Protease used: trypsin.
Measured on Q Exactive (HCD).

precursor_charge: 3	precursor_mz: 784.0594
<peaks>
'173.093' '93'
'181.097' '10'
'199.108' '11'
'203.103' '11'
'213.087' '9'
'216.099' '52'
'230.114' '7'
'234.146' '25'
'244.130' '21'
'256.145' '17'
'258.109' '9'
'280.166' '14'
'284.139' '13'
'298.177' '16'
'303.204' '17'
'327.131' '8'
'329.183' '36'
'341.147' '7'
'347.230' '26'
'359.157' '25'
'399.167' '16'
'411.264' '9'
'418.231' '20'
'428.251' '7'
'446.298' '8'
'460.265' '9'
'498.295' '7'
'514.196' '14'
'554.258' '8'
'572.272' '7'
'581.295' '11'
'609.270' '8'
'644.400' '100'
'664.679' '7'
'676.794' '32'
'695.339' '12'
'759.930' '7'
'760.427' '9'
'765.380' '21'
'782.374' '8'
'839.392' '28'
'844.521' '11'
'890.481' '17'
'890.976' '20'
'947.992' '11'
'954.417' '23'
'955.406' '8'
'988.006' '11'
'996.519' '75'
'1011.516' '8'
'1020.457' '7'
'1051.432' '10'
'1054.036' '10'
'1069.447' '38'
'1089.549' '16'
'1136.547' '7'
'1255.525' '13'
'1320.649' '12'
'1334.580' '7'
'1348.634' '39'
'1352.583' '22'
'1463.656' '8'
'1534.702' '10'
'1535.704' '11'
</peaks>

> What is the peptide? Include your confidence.
1. TAADPDNFFRNEQSIPTVLSK (0.99)

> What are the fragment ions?
b2 at 173.093; y2 at 234.146; b3 at 244.130; AAD internal at 258.109; SIP-H2O internal at 280.166; SIP internal at 298.177; PDN internal at 327.131; b4-H2O at 341.147; y3 at 347.230; b4 at 359.157; IPTV internal at 411.264; y4 at 446.298; PTVLS internal at 498.295; y6 at 644.400; y8 at 844.521; y15++ at 890.481; y15++ isotope at 890.976; y16++ at 947.992; y17-NH3++ at 988.006; y17++ at 996.519; y18++ at 1054.036; y19++ at 1089.549
Likely co-fragmented peptide: SQLVGGLTGGEPWDDGSNYDGVK, charge 3, m/z 784.36; its peaks: b2 at 216.099; y3 at 303.204; b3 at 329.183; y4 at 418.231; b4 at 428.251; y5 at 581.295; y6 at 695.339; y7 at 782.374; y8 at 839.392; y9 at 954.417; y10 at 1069.447; y11 at 1255.525; y12 at 1352.583